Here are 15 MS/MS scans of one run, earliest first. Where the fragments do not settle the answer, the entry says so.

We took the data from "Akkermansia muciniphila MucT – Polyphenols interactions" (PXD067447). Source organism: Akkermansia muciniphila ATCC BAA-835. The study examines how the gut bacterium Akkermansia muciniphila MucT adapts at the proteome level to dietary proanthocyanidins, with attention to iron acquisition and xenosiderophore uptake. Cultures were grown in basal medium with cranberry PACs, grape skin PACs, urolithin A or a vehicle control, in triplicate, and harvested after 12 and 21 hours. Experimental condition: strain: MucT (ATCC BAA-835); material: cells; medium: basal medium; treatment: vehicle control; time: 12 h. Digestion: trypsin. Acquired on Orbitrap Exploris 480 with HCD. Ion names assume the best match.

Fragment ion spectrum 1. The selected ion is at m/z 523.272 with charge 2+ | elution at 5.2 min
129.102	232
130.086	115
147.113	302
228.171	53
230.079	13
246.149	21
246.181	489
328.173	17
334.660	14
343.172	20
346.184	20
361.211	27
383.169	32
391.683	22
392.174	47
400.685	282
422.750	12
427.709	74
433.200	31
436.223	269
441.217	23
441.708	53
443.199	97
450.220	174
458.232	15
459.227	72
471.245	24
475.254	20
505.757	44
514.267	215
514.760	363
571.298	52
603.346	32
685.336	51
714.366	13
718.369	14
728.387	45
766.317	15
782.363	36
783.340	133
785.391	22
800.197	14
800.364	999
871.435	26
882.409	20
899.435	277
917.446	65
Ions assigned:
y1: 147.113
y2: 246.181
y3: 361.211
y4: 475.254
y5: 603.346
y6: 718.369
b3: 328.173
b4: 443.199
b5: 571.298
b6: 685.336
b6^2: 343.172
b7: 800.364
b7^2: 400.685
b8: 899.435
b8^2: 450.220
y1-H2O: 129.102
y1-NH3: 130.086
y2-H2O: 228.171
b6-NH3^2: 334.660
b7-NH3: 783.340
b7-H2O^2: 391.683
b7-NH3^2: 392.174
b8-NH3: 882.409
b8-H2O^2: 441.217
b8-NH3^2: 441.708
a8: 871.435
precursor-H2O^2: 514.267
precursor-NH3^2: 514.760
internal ND: 230.079
Best match: NGRDKNDVK - almost certain, 99%

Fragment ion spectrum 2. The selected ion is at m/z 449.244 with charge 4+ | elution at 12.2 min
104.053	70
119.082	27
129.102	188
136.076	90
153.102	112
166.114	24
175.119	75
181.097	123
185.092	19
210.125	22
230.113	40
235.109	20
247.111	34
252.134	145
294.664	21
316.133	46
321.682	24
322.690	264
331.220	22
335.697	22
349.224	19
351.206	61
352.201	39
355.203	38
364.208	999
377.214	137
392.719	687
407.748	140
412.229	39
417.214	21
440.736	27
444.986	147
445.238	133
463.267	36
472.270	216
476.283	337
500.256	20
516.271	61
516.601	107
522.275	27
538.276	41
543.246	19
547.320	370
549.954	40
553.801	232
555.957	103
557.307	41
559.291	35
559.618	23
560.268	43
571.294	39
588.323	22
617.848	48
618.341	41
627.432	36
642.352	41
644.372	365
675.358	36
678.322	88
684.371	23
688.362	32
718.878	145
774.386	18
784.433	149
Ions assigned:
y1: 175.119
y2: 331.220
y2^2: 166.114
y5: 588.323
y5^2: 294.664
y6^2: 351.206
y7^2: 407.748
y8^2: 472.270
y9^2: 553.801
y10^2: 617.848
y11^2: 675.358
y12^2: 718.878
y13^3: 522.275
y14^3: 555.957
b4: 445.238
b5: 560.268
b6: 688.362
y4-NH3: 500.256
y5-NH3: 571.294
y8-H2O^2: 463.267
b5-NH3: 543.246
b7-H2O^2: 417.214
b9-H2O^2: 538.276
precursor-NH3^4: 444.986
immonium Y: 136.076
Best match: KTQSDKYELIAGERR - almost certain, 99%

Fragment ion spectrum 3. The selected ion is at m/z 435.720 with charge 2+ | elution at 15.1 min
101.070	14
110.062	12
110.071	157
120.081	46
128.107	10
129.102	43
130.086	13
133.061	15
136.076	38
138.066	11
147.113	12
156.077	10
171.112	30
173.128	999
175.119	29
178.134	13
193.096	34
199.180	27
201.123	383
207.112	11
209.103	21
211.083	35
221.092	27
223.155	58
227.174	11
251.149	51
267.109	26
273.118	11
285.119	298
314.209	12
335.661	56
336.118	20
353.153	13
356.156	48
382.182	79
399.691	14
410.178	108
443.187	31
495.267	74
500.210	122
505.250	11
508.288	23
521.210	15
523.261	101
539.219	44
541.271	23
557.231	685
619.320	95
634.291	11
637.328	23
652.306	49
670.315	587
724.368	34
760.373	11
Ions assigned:
y2: 285.119
y3: 356.156
y4: 443.187
y5: 500.210
y6: 557.231
y7: 670.315
y7^2: 335.661
b2: 201.123
b3: 314.209
y2-H2O: 267.109
y6-H2O: 539.219
y7-H2O: 652.306
a2: 173.128
internal LG: 171.112
internal LL-CO: 199.180
internal AH: 209.103
internal LL: 227.174
internal GGSA: 273.118
immonium H: 110.071
Best match: SLLGGSAHE - almost certain, 99%

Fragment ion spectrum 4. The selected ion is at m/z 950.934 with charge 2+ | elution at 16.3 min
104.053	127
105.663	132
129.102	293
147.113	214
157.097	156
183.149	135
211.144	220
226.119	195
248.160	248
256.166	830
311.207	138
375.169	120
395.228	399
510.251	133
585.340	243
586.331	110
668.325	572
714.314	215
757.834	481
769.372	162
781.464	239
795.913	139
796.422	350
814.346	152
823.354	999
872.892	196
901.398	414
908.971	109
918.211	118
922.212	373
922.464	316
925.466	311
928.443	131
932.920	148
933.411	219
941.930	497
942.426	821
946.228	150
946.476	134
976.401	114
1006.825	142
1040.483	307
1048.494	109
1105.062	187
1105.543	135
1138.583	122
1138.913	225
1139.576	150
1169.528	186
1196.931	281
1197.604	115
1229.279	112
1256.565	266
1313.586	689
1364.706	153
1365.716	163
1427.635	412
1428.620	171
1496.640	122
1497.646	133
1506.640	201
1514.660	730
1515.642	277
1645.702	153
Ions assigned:
y1: 147.113
y2: 248.160
y3: 395.228
y4: 510.251
y6: 668.325
y7: 796.422
y8: 925.466
y9: 1040.483
y10: 1169.528
y11: 1256.565
y12: 1313.586
y13: 1427.635
y13^2: 714.314
y14: 1514.660
y14^2: 757.834
y15: 1645.702
y15^2: 823.354
y16^2: 872.892
y17^2: 901.398
b2: 157.097
b3: 256.166
b10: 976.401
b15: 1506.640
y14-H2O: 1496.640
y14-NH3: 1497.646
y15-H2O^2: 814.346
a2: 129.102
precursor-H2O^2: 941.930
precursor-NH3^2: 942.426
internal GVMS: 375.169
immonium M: 104.053
Best match: VGVMSNGSEDEKGTDFTK - almost certain, 99%

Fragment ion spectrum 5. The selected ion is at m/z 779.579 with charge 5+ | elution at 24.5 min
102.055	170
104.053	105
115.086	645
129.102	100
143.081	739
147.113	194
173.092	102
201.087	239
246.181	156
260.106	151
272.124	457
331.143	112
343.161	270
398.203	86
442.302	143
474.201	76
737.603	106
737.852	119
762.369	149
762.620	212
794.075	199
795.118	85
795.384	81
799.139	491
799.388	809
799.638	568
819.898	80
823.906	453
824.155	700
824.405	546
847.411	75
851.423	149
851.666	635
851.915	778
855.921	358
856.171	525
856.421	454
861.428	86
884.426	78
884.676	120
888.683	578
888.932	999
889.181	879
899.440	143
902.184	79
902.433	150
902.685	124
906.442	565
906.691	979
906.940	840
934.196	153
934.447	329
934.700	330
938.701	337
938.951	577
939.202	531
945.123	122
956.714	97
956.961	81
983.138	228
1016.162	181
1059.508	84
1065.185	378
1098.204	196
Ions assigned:
y1: 147.113
y2: 246.181
y4: 442.302
y21^3: 794.075
y23^3: 861.428
y24^3: 899.440
y25^3: 945.123
y26^3: 983.138
y27^3: 1016.162
y28^3: 1065.185
y29^3: 1098.204
b2: 143.081
b3: 272.124
b4: 343.161
b5: 474.201
y1-H2O: 129.102
a2: 115.086
internal AMQ: 331.143
immonium E: 102.055
immonium M: 104.053
Best match: AAEAMQVFVNHNSDQGPNGHGYRREESVEIEPVVK - highly likely, 90%

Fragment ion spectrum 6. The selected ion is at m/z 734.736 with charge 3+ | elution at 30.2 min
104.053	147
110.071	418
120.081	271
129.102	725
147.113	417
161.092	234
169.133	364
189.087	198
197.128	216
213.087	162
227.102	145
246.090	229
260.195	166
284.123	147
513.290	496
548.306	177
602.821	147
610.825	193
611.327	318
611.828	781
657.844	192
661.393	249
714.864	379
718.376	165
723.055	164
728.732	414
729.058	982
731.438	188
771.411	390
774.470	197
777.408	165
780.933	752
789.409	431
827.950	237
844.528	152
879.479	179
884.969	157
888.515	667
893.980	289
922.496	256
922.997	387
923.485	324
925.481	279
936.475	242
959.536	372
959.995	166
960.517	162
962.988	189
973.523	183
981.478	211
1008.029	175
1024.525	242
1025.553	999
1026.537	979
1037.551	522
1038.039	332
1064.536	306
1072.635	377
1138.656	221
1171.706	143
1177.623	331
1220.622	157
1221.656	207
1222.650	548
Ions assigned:
y1: 147.113
y2: 260.195
y5: 548.306
y6: 661.393
y7: 774.470
y8: 888.515
y9^2: 513.290
y10: 1138.656
y16^2: 879.479
y17^2: 922.997
y18^2: 973.523
y20^2: 1037.551
b8: 718.376
b9: 789.409
b10: 936.475
b11: 1064.536
b12: 1177.623
b13^2: 657.844
b14^2: 714.864
b15^2: 771.411
b16^2: 827.950
b17^2: 884.969
y1-H2O: 129.102
b3-H2O^2: 120.081
b19-H2O^2: 962.988
precursor-H2O^3: 728.732
precursor-NH3^3: 729.058
internal TS-CO: 161.092
internal TS: 189.087
immonium H: 110.071
Best match: KGATSTATAFQLHNILNSSLK - almost certain, 99%

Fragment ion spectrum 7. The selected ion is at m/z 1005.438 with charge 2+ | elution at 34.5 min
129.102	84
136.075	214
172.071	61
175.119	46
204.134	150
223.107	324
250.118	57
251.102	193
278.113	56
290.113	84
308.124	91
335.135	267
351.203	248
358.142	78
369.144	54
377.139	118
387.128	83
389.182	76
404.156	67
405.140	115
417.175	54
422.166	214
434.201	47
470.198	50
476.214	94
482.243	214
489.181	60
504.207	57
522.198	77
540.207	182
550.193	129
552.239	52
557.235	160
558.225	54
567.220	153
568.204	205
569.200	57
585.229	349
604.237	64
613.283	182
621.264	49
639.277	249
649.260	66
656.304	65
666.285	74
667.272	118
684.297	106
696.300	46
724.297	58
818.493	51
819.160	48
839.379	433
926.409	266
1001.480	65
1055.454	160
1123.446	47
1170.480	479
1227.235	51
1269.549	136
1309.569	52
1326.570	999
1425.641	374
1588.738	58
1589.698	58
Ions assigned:
y2: 204.134
y3: 351.203
y4: 482.243
y5: 613.283
y7: 839.379
y8: 926.409
y9: 1055.454
y10: 1170.480
y11: 1269.549
y12: 1326.570
y13: 1425.641
b2: 251.102
b3: 308.124
b4: 422.166
b5: 585.229
b6: 684.297
y1-H2O: 129.102
b3-H2O: 290.113
b4-H2O: 404.156
b4-NH3: 405.140
b5-H2O: 567.220
b5-NH3: 568.204
b6-H2O: 666.285
b6-NH3: 667.272
b7-NH3: 724.297
a2: 223.107
a5: 557.235
a6: 656.304
internal GN: 172.071
internal NY-CO: 250.118
internal NY: 278.113
internal YGN: 335.135
internal PEM: 358.142
internal GNYV: 434.201
internal PEMM: 489.181
immonium Y: 136.075
Best match: SYGNYVGVDESPEMMFGK - almost certain, 99%

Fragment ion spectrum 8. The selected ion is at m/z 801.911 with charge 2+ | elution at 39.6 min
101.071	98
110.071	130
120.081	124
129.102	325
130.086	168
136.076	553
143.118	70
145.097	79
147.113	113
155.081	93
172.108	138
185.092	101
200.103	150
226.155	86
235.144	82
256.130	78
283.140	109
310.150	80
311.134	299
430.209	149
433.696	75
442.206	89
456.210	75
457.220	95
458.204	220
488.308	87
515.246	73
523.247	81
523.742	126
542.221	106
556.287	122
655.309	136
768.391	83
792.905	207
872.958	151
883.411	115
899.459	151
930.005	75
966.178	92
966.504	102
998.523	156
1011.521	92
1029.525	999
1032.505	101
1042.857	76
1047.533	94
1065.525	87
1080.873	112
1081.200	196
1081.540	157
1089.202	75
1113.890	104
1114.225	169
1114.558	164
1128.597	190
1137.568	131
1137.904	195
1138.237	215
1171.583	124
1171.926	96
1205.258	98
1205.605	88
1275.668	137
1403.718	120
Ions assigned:
y1: 147.113
y4: 488.308
y8: 1029.525
y9: 1128.597
y10: 1275.668
y12: 1403.718
b2: 200.103
y1-H2O: 129.102
y1-NH3: 130.086
y8-H2O: 1011.521
b4-H2O: 310.150
b4-NH3: 311.134
b5-H2O: 457.220
b5-NH3: 458.204
b6-H2O: 556.287
a1: 101.071
a2: 172.108
precursor-H2O^2: 792.905
internal PEWE: 542.221
internal PEWEL: 655.309
internal PEWELL: 768.391
immonium F: 120.081
Best match: QAGAFVPEWELLDK - highly likely, 90%

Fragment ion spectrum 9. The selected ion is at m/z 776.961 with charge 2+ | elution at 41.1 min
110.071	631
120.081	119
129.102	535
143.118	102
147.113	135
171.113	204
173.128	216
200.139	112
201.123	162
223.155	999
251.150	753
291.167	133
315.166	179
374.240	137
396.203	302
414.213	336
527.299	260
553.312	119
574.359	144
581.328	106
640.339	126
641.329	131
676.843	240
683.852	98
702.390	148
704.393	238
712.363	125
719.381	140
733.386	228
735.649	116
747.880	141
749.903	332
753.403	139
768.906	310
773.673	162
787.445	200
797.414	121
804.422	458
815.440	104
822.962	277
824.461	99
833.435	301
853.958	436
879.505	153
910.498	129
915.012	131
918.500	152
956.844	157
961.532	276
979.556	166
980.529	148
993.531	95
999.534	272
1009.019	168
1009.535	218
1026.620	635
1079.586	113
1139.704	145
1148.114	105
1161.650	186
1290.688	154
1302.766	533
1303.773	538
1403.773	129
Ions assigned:
y1: 147.113
y3: 374.240
y5: 574.359
y9: 1026.620
y10: 1139.704
y11: 1302.766
b2: 251.150
b3: 414.213
b4: 527.299
b8: 979.556
y1-H2O: 129.102
b3-H2O: 396.203
a2: 223.155
internal SIN: 315.166
immonium H: 110.071
y11+i: 1303.773
Best match: HIYLPELLSINIK - almost certain, 99%

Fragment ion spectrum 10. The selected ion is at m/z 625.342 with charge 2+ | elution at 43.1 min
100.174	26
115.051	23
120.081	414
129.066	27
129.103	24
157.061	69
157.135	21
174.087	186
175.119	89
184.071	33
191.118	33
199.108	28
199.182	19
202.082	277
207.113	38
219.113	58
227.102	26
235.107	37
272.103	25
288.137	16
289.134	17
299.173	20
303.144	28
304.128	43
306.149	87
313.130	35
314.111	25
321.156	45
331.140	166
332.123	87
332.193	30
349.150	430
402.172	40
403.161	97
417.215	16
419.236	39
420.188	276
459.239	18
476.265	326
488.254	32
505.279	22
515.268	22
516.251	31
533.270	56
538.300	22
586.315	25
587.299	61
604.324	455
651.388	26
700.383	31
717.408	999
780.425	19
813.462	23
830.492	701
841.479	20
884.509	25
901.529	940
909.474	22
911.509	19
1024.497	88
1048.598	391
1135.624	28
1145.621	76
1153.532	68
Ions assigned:
y1: 175.119
y4: 476.265
y5: 604.324
y6: 717.408
y7: 830.492
y8: 901.529
y9: 1048.598
y10: 1135.624
b2: 202.082
b3: 349.150
b4: 420.188
b5: 533.270
y2-NH3: 289.134
y4-NH3: 459.239
y5-NH3: 587.299
y6-NH3: 700.383
y7-NH3: 813.462
y8-NH3: 884.509
b2-H2O: 184.071
b3-H2O: 331.140
b3-NH3: 332.123
b4-NH3: 403.161
b5-NH3: 516.251
a2: 174.087
a3: 321.156
a5: 505.279
internal FA-CO: 191.118
internal SF-CO: 207.113
internal FA: 219.113
internal SF: 235.107
internal LQG: 299.173
immonium F: 120.081
Best match: NSFAILQGLMR - almost certain, 99%

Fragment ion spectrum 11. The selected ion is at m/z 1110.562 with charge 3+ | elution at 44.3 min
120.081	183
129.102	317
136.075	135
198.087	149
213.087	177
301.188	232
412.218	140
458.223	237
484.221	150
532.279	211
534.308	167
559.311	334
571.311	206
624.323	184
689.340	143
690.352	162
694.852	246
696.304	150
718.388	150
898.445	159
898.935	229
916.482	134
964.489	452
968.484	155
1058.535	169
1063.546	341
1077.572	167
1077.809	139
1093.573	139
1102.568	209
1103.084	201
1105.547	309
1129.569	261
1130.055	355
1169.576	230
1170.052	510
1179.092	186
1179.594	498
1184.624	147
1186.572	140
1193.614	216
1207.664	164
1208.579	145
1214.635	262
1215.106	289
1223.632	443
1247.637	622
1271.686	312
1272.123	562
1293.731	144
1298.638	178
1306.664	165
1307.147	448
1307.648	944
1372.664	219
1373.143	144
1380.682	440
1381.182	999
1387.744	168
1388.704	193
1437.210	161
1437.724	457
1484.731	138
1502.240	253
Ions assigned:
y5: 534.308
y14: 1484.731
y21^2: 1063.546
y26^2: 1306.664
b5: 458.223
b6: 571.311
b7: 718.388
y1-H2O: 129.102
y23-H2O^2: 1169.576
b3-H2O: 198.087
b12-H2O: 1186.572
immonium F: 120.081
Best match: ASGLELFANAVMNGGGLKDHSNDELAAIMAGKK - about even, 60%

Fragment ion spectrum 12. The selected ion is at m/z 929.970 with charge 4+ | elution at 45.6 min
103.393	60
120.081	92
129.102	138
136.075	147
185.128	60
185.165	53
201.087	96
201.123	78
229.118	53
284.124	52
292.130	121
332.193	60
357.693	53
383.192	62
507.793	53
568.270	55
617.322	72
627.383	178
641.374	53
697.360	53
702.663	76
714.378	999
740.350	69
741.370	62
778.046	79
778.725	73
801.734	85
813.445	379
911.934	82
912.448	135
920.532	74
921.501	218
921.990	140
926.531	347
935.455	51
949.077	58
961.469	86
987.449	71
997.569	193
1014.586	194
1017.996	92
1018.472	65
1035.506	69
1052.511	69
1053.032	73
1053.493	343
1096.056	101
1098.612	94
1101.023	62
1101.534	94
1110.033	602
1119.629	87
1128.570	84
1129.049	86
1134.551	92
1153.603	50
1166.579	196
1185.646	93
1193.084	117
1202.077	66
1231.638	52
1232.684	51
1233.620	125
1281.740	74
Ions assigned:
y3: 332.193
y6: 617.322
y7: 714.378
y7^2: 357.693
y8: 813.445
y9: 926.531
y10: 997.569
y11: 1098.612
y12: 1185.646
b2: 229.118
b9: 987.449
b17^2: 911.934
b20^2: 1053.493
b20^3: 702.663
b21^2: 1110.033
b21^3: 740.350
b22^2: 1166.579
b22^3: 778.046
b23^2: 1202.077
b23^3: 801.734
y1-H2O: 129.102
y7-NH3: 697.360
b21-H2O^2: 1101.023
b21-NH3^2: 1101.534
b23-H2O^2: 1193.084
a2: 201.123
internal LA: 185.128
internal AE: 201.087
internal PDA: 284.124
internal PGLD: 383.192
internal PGLDGQ: 568.270
immonium F: 120.081
Best match: DLAGKMNEQFGEGTCKLPDALIAESTAIVPGLDGQK - highly likely, 90%

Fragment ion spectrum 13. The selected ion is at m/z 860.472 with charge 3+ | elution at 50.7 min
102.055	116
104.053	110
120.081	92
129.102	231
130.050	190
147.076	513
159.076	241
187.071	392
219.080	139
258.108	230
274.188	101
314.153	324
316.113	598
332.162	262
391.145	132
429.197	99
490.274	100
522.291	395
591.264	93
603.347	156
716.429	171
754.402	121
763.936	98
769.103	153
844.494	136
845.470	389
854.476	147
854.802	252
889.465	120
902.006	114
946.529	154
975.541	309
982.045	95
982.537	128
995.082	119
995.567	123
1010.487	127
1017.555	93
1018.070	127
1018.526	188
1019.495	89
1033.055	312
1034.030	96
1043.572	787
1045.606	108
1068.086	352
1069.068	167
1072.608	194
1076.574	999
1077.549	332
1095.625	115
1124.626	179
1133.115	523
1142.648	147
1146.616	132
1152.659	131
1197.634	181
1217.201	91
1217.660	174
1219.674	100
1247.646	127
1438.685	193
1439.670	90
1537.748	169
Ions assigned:
y1: 147.076
y3: 391.145
y5: 591.264
y8: 889.465
y10: 1146.616
y11: 1247.646
y13^2: 754.402
y17^2: 982.045
y18^2: 1017.555
y19^2: 1068.086
y20^2: 1124.626
b2: 219.080
b3: 332.162
b8: 844.494
b10: 1072.608
b11: 1219.674
b18^2: 995.082
b19^2: 1045.606
b21^2: 1152.659
y1-NH3: 130.050
y2-H2O: 258.108
b3-H2O: 314.153
precursor-H2O^3: 854.476
precursor-NH3^3: 854.802
immonium E: 102.055
immonium M: 104.053
immonium F: 120.081
Best match: MSLLTAKVLDFLTKEAKVTVDEQ - almost certain, 99%
Another precursor seems to contribute: DAELSDFIYRVEVPTELISEVR [z=3] - b2 187.071, y2 274.188, b3 316.113, b4 429.197, y5 603.347, y6 716.429, y7 845.470, y9 1043.572, y10 1142.648, b12 1438.685, b13 1537.748

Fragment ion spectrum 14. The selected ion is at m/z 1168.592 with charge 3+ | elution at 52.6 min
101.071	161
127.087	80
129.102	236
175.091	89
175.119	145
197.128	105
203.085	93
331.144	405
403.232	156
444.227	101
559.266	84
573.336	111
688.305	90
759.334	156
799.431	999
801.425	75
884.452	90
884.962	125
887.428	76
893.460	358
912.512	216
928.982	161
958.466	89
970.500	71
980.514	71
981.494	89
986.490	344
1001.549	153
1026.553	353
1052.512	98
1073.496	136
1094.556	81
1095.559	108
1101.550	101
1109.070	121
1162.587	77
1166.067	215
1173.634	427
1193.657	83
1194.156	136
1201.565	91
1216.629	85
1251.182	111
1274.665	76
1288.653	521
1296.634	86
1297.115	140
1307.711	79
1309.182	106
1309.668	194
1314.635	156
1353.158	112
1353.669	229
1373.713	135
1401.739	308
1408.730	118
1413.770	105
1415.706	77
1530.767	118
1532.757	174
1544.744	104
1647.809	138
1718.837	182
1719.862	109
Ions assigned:
y1: 175.119
y3: 403.232
y5: 573.336
y7: 799.431
y8: 912.512
y9: 1026.553
y10: 1173.634
y11: 1288.653
y12: 1401.739
y14: 1647.809
y15: 1718.837
y17^2: 980.514
y19^2: 1095.559
y25^2: 1408.730
y27^2: 1530.767
b2: 203.085
b3: 331.144
b4: 444.227
b6: 688.305
b7: 759.334
b8: 887.428
b9: 958.466
b10: 1073.496
b11: 1201.565
b12: 1314.635
b14: 1544.744
b16^2: 893.460
b17^2: 928.982
b18^2: 986.490
b21^2: 1166.067
b23^2: 1296.634
b24^2: 1353.158
b16-H2O^2: 884.452
a2: 175.091
precursor-H2O^3: 1162.587
immonium Q: 101.071
b24^2+i: 1353.669
Best match: AMQIDEAKADQITEKLADMLDFNLPEAVVER - almost certain, 99%

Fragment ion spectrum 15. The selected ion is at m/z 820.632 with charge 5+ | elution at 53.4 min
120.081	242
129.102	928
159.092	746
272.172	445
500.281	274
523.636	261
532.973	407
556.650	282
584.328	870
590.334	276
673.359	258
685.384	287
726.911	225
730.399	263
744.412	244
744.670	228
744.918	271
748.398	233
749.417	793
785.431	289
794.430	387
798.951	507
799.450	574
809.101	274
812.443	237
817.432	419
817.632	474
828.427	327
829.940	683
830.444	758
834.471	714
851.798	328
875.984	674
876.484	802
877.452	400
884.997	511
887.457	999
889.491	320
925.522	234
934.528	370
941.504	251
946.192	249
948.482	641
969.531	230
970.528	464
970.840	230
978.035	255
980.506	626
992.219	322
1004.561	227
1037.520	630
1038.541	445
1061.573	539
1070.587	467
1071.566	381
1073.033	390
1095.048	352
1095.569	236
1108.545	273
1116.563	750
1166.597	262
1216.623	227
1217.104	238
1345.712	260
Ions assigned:
y7: 748.398
y8: 877.452
y9: 948.482
y10: 1061.573
y13: 1345.712
y13^2: 673.359
y15^2: 794.430
y16^2: 829.940
y17^2: 887.457
y18^2: 980.506
y19^2: 1037.520
y20^2: 1073.033
y21^2: 1116.563
y23^2: 1216.623
b13^2: 685.384
b14^2: 749.417
b15^2: 798.951
b15^3: 532.973
b16^2: 834.471
b16^3: 556.650
b17^2: 884.997
b17^3: 590.334
b18^2: 934.528
b19^2: 978.035
b21^2: 1070.587
y1-H2O: 129.102
y7-H2O: 730.399
y15-H2O^2: 785.431
b17-H2O^2: 875.984
b17-NH3^2: 876.484
b18-H2O^2: 925.522
b19-NH3^2: 969.531
b20-H2O^2: 1004.561
immonium W: 159.092
b15^2+i: 799.450
y16^2+i: 830.444
Best match: KISKPVDSSKEVAQVATVSANWDAEIGNIIAEAMDKVGK - highly likely, 90%